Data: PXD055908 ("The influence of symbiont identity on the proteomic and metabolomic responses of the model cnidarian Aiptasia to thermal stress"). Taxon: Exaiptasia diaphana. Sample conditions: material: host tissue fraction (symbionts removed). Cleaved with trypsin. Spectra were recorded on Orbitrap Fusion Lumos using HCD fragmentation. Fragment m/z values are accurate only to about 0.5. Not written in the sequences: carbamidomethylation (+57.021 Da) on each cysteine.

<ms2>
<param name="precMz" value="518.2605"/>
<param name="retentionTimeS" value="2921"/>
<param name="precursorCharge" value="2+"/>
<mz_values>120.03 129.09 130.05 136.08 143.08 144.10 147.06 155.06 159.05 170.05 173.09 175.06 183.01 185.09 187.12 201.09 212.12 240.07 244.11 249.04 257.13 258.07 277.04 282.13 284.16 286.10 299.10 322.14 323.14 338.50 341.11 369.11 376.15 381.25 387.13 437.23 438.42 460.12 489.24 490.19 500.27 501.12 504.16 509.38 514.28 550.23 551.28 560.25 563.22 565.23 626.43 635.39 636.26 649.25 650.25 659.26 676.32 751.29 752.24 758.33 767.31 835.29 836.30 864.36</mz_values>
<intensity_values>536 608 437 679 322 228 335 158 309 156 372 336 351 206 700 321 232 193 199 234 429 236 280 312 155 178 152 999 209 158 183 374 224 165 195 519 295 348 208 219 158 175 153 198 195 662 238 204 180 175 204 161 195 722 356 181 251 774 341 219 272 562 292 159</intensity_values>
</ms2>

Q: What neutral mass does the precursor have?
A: That works out to 1034.506 Da: (m/z − 1.00728) × 2.

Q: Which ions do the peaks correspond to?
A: y_1 +R (175.06) | y_2 +F (322.14) | y_3 +D (437.23) | y_4 +I (550.23) | y_5 +V (649.25) | y_7 +GE (835.29) | b_2 +EA (201.09) | b_4 +GE (387.13) | b_2-H2O (183.01) | b_3-H2O (240.07) | b_4-H2O (369.11) | a_2 (173.09) | parent-H2O++ (509.38) | imm. F (120.03) | y_4 isotope (551.28) | y_5 isotope (650.25) | y_7 isotope (836.30)

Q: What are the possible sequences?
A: {"EAGEVIDFR": "99%"}

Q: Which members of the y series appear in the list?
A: y1, y2, y3, y4, y5 and y7.

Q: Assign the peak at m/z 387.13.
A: The signal at m/z 387.13 corresponds to b_4, namely the first 4 residues (EAGE), charge 1+.